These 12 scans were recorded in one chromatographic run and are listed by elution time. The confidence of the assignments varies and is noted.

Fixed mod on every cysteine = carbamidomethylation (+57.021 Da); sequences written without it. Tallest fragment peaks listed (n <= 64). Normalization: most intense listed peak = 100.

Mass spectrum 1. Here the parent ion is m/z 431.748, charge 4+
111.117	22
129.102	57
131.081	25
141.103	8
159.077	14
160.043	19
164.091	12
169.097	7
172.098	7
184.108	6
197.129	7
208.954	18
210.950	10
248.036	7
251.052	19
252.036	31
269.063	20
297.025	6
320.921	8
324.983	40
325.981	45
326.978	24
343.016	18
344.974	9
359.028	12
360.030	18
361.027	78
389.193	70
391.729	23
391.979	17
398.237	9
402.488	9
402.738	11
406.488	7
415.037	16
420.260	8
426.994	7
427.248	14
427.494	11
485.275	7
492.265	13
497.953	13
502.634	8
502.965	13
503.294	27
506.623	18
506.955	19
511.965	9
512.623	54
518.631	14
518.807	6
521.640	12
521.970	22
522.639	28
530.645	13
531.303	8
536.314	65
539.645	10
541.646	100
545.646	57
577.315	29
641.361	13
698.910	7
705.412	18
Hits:
1) TGGVKKPHRYRPGTVA	0.90
Chemical formula: C76H126N26O20
Calculated mass: 1722.9642 Da
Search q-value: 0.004
Order not fixed by the main ion series: G3-V4, P7-T14
Peak assignments: 131.08 [a2]; 159.08 [b2]; 406.49 [y15^4]; 427.25 [parent-H2O^4]; 427.49 [parent-NH3^4]; 512.62 [b14^3]; 522.64 [y14^3]; 541.65 [y15^3]; 545.65 [b15^3]; 577.32 [y10^2]; 641.36 [y11^2]; 705.41 [y12^2]

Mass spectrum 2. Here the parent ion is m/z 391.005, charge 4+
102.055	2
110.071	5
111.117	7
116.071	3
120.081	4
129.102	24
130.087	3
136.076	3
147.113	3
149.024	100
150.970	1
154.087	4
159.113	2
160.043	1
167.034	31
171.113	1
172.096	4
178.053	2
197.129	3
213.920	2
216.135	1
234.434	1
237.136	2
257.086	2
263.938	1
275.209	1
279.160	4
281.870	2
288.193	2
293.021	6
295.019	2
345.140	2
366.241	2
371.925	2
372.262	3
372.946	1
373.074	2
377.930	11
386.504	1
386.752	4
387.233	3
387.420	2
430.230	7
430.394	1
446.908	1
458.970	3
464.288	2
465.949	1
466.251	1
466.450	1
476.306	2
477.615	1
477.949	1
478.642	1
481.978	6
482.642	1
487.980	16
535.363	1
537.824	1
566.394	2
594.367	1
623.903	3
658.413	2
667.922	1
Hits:
1) VSKDKRALKFIKK	0.98
Chemical formula: C72H129N21O17
Calculated mass: 1559.9875 Da
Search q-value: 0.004
Order not fixed by the main ion series: K5-K9, F10-I11
Peak assignments: 120.08 [imm. F]; 129.10 [y1-H2O]; 130.09 [y1-NH3]; 147.11 [y1]; 159.11 [a2]; 275.21 [y2]; 377.93 [y9^3]; 386.50 [parent-H2O^4]; 386.75 [parent-NH3^4]; 430.23 [b4]; 458.97 [y11^3]; 487.98 [y12^3]; 535.36 [y4]; 566.39 [y9^2]; 623.90 [y10^2]

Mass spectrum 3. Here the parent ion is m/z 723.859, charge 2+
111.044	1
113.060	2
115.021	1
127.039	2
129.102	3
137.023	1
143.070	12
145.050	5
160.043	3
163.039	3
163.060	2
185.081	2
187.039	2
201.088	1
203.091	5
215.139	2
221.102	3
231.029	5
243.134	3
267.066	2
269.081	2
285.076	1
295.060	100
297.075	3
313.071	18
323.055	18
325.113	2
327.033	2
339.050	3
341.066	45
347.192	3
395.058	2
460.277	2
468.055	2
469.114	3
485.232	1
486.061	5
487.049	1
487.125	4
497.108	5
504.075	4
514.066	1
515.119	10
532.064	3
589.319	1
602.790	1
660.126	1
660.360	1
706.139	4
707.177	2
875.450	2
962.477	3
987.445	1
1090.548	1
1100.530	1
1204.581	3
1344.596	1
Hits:
1) LENQSSQAELKEA	0.90
Chemical formula: C59H99N17O25
Calculated mass: 1445.6998 Da
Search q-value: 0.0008
Order not fixed by the main ion series: L1-E2, S6-Q7, K11-A13
Peak assignments: 201.09 [y2-H2O]; 215.14 [a2]; 243.13 [b2]; 347.19 [y3]; 460.28 [y4]; 485.23 [b4]; 589.32 [y5]; 602.79 [y11^2]; 660.36 [y6]; 875.45 [y8]; 962.48 [y9]; 987.45 [b9]; 1090.55 [y10]; 1100.53 [b10]; 1204.58 [y11]

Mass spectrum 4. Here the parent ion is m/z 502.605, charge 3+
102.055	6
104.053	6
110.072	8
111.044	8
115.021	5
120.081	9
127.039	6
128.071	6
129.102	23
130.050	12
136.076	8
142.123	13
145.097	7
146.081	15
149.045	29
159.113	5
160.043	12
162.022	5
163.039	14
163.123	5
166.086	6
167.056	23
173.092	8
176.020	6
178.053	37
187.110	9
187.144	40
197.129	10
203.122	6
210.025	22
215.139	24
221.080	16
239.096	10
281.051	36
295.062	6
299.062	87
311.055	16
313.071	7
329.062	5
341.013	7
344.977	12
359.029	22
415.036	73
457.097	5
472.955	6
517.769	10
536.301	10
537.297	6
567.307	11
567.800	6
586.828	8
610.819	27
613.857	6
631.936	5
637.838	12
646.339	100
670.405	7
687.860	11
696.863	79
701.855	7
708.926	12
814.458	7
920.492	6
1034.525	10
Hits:
1) ITASVNCAKKIVSD	0.99
Chemical formula: C63H112N18O22S
Calculated mass: 1504.7919 Da
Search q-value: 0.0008
Order not fixed by the main ion series: C7-K10, I11-V12, S13-D14
Peak assignments: 187.14 [a2]; 197.13 [b2-H2O]; 215.14 [b2]; 221.08 [y2]; 517.77 [y9^2]; 537.30 [b10^2]; 567.31 [y10^2]; 610.82 [y11^2]; 646.34 [y12^2]; 687.86 [y13-H2O^2]; 696.86 [y13^2]; 920.49 [y8]; 1034.53 [y9]

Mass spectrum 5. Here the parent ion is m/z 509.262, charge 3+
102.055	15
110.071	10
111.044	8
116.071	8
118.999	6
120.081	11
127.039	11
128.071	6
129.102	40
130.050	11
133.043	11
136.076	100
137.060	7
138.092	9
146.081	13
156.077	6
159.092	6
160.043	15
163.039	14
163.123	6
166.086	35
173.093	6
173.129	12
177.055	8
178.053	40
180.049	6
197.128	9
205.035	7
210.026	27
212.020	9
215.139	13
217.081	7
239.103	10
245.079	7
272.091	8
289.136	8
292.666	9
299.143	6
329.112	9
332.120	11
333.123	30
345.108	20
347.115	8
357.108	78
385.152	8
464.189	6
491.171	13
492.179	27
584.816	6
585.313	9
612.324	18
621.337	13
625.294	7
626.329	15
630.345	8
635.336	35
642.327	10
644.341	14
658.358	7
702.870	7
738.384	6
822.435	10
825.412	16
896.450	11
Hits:
1) ELCKVASLRETYG	0.99
Chemical formula: C65H108N18O22S
Calculated mass: 1524.7606 Da
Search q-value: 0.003
Order not fixed by the main ion series: E1-L2, C3-V5, R9-T11, Y12-G13
Peak assignments: 102.06 [a1]; 133.04 [imm. C(cam)]; 136.08 [imm. Y]; 215.14 [a2]; 239.10 [y2]; 385.15 [b3-H2O]; 584.82 [b10-H2O^2]; 612.32 [b5-H2O]; 625.29 [y5]; 635.34 [b11-H2O^2]; 642.33 [y11^2]; 644.34 [b11^2]; 738.38 [y6]; 825.41 [y7]; 896.45 [y8]

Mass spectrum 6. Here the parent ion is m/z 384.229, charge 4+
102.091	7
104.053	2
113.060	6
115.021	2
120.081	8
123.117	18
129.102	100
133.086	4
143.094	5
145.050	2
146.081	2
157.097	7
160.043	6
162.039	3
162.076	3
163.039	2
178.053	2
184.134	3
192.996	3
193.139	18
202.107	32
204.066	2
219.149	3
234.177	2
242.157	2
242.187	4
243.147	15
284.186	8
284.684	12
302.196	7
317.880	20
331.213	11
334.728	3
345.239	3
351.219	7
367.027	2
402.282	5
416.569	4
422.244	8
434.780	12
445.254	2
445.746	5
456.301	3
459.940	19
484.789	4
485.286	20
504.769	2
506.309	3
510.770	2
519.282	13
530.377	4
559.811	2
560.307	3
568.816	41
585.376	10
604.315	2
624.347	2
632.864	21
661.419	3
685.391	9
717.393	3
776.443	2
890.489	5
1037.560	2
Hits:
1) GVIKVFNDMKVRK	0.99
Chemical formula: C69H120N20O17S
Calculated mass: 1532.8861 Da
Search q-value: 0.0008
Order not fixed by the main ion series: G1-V2, V11-K13
Peak assignments: 104.05 [imm. M]; 120.08 [imm. F]; 129.10 [a2]; 157.10 [b2]; 242.19 [a3]; 331.21 [y5^2]; 402.28 [y3]; 422.24 [y10^3]; 445.75 [y7^2]; 459.94 [y11^3]; 510.77 [y8-NH3^2]; 519.28 [y8^2]; 530.38 [y4]; 559.81 [y9-H2O^2]; 560.31 [y9-NH3^2]; 568.82 [y9^2]; 624.35 [y10-NH3^2]; 632.86 [y10^2]; 661.42 [y5]; 685.39 [b12-H2O^2]; 776.44 [y6]; 890.49 [y7]; 1037.56 [y8]

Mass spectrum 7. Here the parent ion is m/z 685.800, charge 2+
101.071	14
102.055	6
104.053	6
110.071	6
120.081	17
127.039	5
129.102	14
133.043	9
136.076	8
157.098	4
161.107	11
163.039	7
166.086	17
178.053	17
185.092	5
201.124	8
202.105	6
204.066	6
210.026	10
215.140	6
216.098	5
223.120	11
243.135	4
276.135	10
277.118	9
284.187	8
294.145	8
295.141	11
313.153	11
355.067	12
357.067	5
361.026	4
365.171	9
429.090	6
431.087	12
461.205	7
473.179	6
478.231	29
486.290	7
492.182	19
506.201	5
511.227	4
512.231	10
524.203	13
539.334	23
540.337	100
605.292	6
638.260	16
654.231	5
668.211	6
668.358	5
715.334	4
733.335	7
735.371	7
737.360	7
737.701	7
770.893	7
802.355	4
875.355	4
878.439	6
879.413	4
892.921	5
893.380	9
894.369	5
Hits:
1) VTMCIGACPSQF	0.99
Chemical formula: C57H91N15O18S3
Calculated mass: 1369.5829 Da
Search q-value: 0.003
Order not fixed by the main ion series: V1-T2, M3-A7, P9-S10
Peak assignments: 101.07 [imm. Q]; 104.05 [imm. M]; 120.08 [imm. F]; 133.04 [imm. C(cam)]; 166.09 [y1]; 201.12 [b2]; 276.14 [y2-H2O]; 277.12 [y2-NH3]; 294.15 [y2]; 295.14 [int. PSQ-H2O]; 313.15 [int. PSQ]; 461.21 [y4-NH3]; 473.18 [int. CPSQ]; 478.23 [y4]; 638.26 [y5]; 715.33 [b7-H2O]; 733.34 [b7]; 875.36 [b8-H2O]

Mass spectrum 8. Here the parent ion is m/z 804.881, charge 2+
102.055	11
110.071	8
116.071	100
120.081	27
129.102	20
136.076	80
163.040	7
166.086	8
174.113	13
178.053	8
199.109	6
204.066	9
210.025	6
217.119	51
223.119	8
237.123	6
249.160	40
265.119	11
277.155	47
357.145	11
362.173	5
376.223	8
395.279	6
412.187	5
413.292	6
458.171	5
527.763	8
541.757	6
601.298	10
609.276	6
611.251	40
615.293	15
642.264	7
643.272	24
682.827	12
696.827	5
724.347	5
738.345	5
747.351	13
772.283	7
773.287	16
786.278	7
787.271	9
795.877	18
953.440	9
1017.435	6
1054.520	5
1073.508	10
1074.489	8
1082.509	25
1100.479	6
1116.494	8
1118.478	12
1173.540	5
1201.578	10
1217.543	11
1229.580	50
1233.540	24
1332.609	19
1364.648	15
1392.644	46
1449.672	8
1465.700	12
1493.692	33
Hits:
1) YLVCGERGFFYTP	0.98
Chemical formula: C76H105N17O20S
Calculated mass: 1607.7443 Da
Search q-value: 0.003
Order not fixed by the main ion series: Y1-L2, G5-F9
Peak assignments: 102.06 [imm. E]; 116.07 [y1]; 120.08 [imm. F]; 136.08 [imm. Y]; 199.11 [y2-H2O]; 217.12 [y2]; 237.12 [int. YT-CO]; 249.16 [a2]; 265.12 [int. YT]; 277.16 [b2]; 362.17 [y3-H2O]; 376.22 [b3]; 412.19 [int. FYT]; 541.76 [b9^2]; 615.29 [b10^2]; 696.83 [b11^2]; 738.35 [b12-H2O^2]; 747.35 [b12^2]; 795.88 [parent-H2O^2]; 1054.52 [a9]; 1073.51 [y9]; 1082.51 [b9]; 1201.58 [a10]; 1229.58 [b10]; 1233.54 [y10]; 1332.61 [y11]; 1364.65 [a11]; 1392.64 [b11]; 1465.70 [a12]; 1493.69 [b12]

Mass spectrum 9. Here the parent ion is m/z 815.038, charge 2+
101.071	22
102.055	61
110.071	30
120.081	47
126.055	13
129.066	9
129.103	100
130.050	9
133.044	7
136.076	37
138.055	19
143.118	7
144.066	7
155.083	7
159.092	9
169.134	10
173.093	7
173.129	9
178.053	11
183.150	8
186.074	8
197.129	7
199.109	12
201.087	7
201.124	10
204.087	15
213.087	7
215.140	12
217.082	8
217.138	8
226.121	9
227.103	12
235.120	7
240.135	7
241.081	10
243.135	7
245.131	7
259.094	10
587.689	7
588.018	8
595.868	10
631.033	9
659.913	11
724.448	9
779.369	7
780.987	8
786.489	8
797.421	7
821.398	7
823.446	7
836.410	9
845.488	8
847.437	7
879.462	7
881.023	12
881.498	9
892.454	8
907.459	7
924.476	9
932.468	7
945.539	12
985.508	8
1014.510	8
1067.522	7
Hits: none found

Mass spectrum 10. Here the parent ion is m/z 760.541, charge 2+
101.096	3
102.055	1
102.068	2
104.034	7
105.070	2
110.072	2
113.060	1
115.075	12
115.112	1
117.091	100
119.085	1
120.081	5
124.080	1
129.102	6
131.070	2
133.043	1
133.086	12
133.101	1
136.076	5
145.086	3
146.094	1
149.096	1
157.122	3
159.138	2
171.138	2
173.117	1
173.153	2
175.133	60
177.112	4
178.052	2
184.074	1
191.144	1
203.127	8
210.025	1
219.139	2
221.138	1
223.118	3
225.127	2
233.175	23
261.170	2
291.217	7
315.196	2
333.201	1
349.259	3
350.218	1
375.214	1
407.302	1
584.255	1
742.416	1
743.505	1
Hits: no reliable match

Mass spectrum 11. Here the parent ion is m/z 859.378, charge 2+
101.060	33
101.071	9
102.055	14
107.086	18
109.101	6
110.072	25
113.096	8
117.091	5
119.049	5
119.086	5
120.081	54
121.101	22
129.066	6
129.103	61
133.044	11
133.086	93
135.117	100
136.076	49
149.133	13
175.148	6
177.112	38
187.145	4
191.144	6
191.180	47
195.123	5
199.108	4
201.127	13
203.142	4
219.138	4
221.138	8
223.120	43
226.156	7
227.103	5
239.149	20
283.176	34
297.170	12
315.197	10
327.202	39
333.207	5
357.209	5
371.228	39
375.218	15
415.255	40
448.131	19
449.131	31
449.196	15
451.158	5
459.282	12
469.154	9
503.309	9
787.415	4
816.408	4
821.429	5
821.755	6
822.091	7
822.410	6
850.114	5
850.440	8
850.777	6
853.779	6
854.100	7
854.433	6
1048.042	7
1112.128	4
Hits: unidentified

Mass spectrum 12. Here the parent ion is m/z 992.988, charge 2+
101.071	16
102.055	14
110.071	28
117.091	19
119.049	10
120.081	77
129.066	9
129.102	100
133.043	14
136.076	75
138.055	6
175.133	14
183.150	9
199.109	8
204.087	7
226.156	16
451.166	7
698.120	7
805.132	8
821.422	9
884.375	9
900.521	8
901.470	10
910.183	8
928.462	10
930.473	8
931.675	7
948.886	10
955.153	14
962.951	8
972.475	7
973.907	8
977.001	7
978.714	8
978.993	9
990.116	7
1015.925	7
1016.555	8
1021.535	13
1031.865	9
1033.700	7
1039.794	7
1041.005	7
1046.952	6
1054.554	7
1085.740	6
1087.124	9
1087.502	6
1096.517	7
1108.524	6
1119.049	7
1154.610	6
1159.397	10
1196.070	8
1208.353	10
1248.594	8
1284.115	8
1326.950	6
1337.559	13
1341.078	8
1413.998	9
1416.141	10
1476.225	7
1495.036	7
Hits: none found

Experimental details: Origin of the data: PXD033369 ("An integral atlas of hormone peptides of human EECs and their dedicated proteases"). organism=Homo sapiens. The sample: genotype: CPE knockout. Was there a digestion step? No, the peptides were measured without protease treatment. These spectra were measured on Orbitrap Exploris 480.